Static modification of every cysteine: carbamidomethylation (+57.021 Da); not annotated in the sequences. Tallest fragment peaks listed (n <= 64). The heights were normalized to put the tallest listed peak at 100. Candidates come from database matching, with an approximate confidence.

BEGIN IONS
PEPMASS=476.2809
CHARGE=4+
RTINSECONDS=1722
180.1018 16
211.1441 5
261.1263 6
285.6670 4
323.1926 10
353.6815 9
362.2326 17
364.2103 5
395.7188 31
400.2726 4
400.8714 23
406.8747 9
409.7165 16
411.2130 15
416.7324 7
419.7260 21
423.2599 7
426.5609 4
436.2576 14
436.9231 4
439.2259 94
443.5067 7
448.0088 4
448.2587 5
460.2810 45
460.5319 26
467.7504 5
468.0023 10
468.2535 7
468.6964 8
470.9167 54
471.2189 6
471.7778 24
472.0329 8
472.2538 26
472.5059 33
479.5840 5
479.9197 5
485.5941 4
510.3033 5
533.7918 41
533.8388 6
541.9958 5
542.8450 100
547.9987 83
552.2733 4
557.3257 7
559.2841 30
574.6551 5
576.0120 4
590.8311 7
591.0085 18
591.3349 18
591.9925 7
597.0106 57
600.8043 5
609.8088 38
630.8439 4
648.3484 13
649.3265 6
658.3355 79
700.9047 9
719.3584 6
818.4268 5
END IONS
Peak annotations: y10++ at 542.8450; y10+++ at 362.2326; y13++ +GCV at 700.9047; y14+++ +K at 510.3033; y15+++ +I at 547.9987; y16+++ +M[Oxidation] at 597.0106; y16++++ at 448.0088; b2 +LM[Oxidation] at 261.1263; b6 at 719.3584; b7 +V at 818.4268; b7++ at 409.7165; b15+++ at 557.3257; b16+++ +T at 591.0085; y10-H2O++ at 533.8388; prec-CH4SO++++ at 460.2810; prec-H2O++++ at 471.7778; y16++++ isotope at 448.2587; prec-CH4SO++++ isotope at 460.5319; prec-H2O++++ isotope at 472.0329
Best match: LM[Oxidation]IKGCVPGTKKRAITL
Probability: 0.99
PTMs: oxidation on M2
Molecular formula: C83H152N24O22S2
Precursor error: -0.5 ppm
Intensity explained: 39%
Bond coverage: 8 of 16
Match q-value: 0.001
Measured neutral mass: 1901.094 Da

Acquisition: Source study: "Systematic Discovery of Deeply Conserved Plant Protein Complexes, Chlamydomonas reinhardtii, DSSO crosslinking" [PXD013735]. Source species: Chlamydomonas reinhardtii. Digestion enzyme: chymotrypsin. The mass spectrometer used was Orbitrap Fusion Lumos, with CID as the fragmentation method.